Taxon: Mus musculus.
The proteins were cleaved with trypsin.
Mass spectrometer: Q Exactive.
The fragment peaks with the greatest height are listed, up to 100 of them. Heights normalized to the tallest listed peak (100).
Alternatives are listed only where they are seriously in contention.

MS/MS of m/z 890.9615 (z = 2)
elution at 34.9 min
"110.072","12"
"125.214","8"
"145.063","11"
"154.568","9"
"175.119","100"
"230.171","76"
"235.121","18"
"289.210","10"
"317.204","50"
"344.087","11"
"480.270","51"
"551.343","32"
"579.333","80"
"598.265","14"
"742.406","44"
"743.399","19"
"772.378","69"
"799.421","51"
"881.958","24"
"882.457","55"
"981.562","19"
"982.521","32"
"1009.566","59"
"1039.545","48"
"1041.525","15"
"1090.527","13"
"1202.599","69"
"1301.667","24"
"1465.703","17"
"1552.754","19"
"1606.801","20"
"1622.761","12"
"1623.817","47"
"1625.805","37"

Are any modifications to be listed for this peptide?
Yes - a TMT 6/10/11-plex tag on the N-terminus.

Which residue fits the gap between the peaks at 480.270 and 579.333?
The difference is 99.063, which corresponds to valine (V), residue mass 99.068.

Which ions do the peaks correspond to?
175.12 [y1]; 772.38 [y6]; 982.52 [y8]; 1039.55 [y9]; 1202.60 [y10]; 1301.67 [y11]; 317.20 [b1]; 480.27 [b2]; 579.33 [b3]; 742.41 [b4]; 799.42 [b5]; 1009.57 [b7]; 1606.80 [b12]; 289.21 [a1]; 551.34 [a3]; 981.56 [a7]; 881.96 [p-H2O(2+)]; 882.46 [p-NH3(2+)]; 235.12 [int PH]; 598.27 [int PHTFD]; 110.07 [immonium H]; 230.17 [cleaved tag]

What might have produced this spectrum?
[TMT6plex]-SYVYGPIPHTFDR
Posterior probability: 99%
Also possible: none found

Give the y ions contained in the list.
y1, y6, y8, y9, y10 and y11.

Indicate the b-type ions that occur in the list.
b1, b2, b3, b4, b5, b7 and b12.

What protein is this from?
Cytochrome c oxidase subunit 4 isoform 1, mitochondrial (Cox4i1, P19783), residues 123 to 135.